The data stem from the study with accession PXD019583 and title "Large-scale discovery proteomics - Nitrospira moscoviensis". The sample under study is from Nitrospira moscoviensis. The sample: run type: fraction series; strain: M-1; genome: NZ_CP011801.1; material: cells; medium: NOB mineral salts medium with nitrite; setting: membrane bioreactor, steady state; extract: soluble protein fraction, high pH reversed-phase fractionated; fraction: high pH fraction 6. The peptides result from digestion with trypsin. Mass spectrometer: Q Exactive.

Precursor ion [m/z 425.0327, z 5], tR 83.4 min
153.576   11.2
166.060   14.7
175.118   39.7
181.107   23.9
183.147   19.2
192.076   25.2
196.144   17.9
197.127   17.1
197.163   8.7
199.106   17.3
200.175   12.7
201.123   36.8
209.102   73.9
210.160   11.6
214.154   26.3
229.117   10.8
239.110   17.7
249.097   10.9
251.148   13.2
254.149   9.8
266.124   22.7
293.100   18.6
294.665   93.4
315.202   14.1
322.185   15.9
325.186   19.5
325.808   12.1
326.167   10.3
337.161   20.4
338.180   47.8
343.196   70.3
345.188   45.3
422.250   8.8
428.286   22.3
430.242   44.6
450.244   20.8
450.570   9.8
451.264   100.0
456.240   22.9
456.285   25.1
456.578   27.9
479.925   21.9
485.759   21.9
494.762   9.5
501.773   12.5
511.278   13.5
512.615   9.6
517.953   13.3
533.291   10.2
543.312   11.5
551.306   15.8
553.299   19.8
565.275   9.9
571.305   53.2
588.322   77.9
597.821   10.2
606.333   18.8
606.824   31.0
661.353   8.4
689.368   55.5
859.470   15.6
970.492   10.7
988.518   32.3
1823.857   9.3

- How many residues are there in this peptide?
  Peptide length = 18 residues.

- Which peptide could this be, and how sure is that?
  {"KVDLDLAHQIEGLTHLYR": "almost certain"}

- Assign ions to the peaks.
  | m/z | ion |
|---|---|
| 451.264 | y3 |
| 294.665 | y4++ |
| 588.322 | y4 |
| 209.102 | internal-AH |
| 343.196 | b3 |
| 689.368 | y5 |
| 571.305 | b5 |
| 338.180 | y2 |
| 345.188 | y5++ |
| 430.242 | y7++ |
| 175.118 | y1 |
| 201.123 | internal-DL-CO |
| 988.518 | y8 |
| 606.824 | y10-NH3++ |
| 456.578 | y11+++ M+1 |
| 456.285 | b4 |
| 181.107 | internal-AH-CO |
| 456.240 | y11+++ |
| 266.124 | internal-HQ |
| 428.286 | a4 |
| 485.759 | y8-H2O++ |
| 479.925 | y12+++ |
| 450.244 | internal-LAHQ |
| 337.161 | internal-AHQ |
| 553.299 | b5-H2O |
| 325.186 | b3-H2O |
| 606.333 | y10-H2O++ |
| 239.110 | internal-TH |
| 322.185 | internal-LAH |
| 551.306 | y9++ |
| 859.470 | y7 |
| 315.202 | a3 |
| 251.148 | internal-HL |
| 200.175 | a2 |
| 501.773 | b9-H2O++ |
| 210.160 | b2-H2O |
| 543.312 | a5 |
| 229.117 | internal-DL |
| 970.492 | y8-H2O |
| 326.167 | b3-NH3 |
| 494.762 | y8++ |

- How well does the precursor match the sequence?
  The error is -5.0 ppm relative to the theoretical m/z of 425.0348.

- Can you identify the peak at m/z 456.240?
  Assignment for m/z 456.240: y11+++, i.e. the last 11 residues (HQIEGLTHLYR), charge 3+.

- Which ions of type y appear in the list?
  y1, y2, y3, y4, y5, y7, y8, y9, y11 and y12.

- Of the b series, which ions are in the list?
  b3, b4 and b5.